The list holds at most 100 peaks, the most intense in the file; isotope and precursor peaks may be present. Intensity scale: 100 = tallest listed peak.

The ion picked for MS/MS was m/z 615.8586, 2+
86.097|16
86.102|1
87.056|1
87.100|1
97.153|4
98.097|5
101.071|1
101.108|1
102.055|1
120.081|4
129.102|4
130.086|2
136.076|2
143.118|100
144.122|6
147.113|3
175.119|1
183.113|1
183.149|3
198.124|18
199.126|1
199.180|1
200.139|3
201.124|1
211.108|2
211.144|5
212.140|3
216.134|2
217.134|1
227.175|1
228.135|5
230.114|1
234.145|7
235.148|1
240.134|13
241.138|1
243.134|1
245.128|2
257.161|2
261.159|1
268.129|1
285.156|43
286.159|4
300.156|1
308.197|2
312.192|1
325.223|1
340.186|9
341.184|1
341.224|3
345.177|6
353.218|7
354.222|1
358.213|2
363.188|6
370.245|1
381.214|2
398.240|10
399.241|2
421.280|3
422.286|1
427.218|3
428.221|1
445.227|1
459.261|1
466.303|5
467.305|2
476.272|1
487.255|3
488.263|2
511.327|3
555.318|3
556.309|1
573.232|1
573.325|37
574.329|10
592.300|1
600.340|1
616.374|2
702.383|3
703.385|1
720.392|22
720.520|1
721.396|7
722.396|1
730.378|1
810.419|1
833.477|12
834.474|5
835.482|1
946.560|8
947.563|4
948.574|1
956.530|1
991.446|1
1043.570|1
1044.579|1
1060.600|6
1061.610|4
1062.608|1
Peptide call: (+57.02)-INIIFPLESK
Est. probability: 0.85
Other contenders: something else, 0.15
Modifications: carbamidomethylation on the N-terminus; Molecular formula: C58H95N13O16; Error: +0.5 ppm; Share of listed intensity explained: 80%; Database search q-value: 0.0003; Residues whose order the peaks leave open: none
Assigned peaks: 143.118 = a1 | 285.156 = b2 | 573.325 = y5 | 720.392 = y6 | 86.097 = imm. L/I | 833.477 = y7 | 398.240 = b3 | 574.329 = y5+i | 340.186 = int PLE | 946.560 = y8 | 721.396 = y6+i | 234.145 = y2 | 345.177 = y3-H2O | 144.122 = a1+i | 1060.600 = y9 | 363.188 = y3 | 834.474 = y7+i | 211.144 = int PL | 228.135 = int NI | 286.159 = b2+i | 1061.610 = y9+i | 129.102 = y1-H2O | 120.081 = imm. F | 947.563 = y8+i | 487.255 = int FPLE | 555.318 = y5-H2O | 147.113 = y1 | 183.149 = int PL-CO | 427.218 = int PLES | 511.327 = b4 | 200.139 = int NI-CO | 702.383 = y6-H2O | 257.161 = a2 | 358.213 = int IFP | 381.214 = b3-NH3 | 130.086 = y1-NH3 | 245.128 = int FP | 399.241 = b3+i | 216.134 = y2-H2O | 261.159 = int IF | 476.272 = y4 | 199.180 = int II-CO | 1043.570 = y9-NH3 | 102.055 = imm. E | 722.396 = y6+2i | 948.574 = y8+2i | 1062.608 = y9+2i | 703.385 = y6-H2O+i | 370.245 = a3 | 217.134 = int FP-CO | 1044.579 = y9-NH3+i | 268.129 = b2-NH3 | 87.056 = imm. N | 428.221 = int PLES+i | 227.175 = int II | 235.148 = y2+i | 835.482 = y7+2i | 243.134 = int LE | 87.100 = imm. L/I+i | 101.108 = imm. K

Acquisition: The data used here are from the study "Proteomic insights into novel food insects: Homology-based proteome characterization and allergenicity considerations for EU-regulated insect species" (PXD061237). Conditions of this sample: material: dried whole insect powder. The proteins were cleaved with trypsin. The experiment used Q Exactive HF as its mass spectrometer.